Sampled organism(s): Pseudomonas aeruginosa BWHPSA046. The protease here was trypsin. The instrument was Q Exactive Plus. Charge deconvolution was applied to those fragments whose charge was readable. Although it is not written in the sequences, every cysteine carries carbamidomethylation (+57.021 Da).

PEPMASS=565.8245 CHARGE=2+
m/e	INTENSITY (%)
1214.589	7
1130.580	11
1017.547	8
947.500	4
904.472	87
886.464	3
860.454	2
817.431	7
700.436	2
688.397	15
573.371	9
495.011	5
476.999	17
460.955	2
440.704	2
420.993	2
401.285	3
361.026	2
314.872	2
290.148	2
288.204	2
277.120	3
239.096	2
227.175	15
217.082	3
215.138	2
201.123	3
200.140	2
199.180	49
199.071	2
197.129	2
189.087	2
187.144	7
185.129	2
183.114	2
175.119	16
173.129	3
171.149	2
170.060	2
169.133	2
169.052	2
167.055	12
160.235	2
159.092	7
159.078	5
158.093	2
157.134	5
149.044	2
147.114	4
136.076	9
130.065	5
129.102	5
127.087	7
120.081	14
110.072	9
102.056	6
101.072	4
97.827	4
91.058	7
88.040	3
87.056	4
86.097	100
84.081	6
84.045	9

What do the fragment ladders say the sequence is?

At charge 2+, a precursor m/z of 565.8245 gives a neutral mass of 1129.634 Da.

Beginning at water plus a proton (19.018), read the y ions from the C-terminus:
y1 175.119: +156.101 = R
y2 288.204: +113.085 = L/I
y3 401.285: +113.081 = L/I
y5 573.371: +172.086 = a gap (could be A + T, in either order)
y6 688.397: +115.026 = D
y7 817.431: +129.034 = E
y8 904.472: +87.041 = S
y9 1017.547: +113.075 = L/I
The gap from the last y ion to the whole peptide (MH+) is 113.09, which corresponds to L/I

Together the steps give LLSED[172.086 Da]LLR, with each open stretch written as its mass. I and L are not distinguished.

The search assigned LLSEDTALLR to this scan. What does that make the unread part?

172.086: TA, 172.085 by calculation
The peptide's calculated mass is 1129.634 Da.

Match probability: 99%
Matched peaks:
ion	m/z
y1	175.119
y2	288.204
y3	401.285
y5	573.371
y6	688.397
y7	817.431
y8	904.472
y9	1017.547
b2	227.175
y1-17	158.093
y8-18	886.464
a2	199.180
int AL-28	157.134
int LS-28	173.129
int LS-18	183.114
int AL	185.129
int SE-28	189.087
int SE-18	199.071
int LS	201.123
int SE	217.082
immonium E-18	84.045
immonium L/I	86.097
immonium D	88.040
immonium E	102.056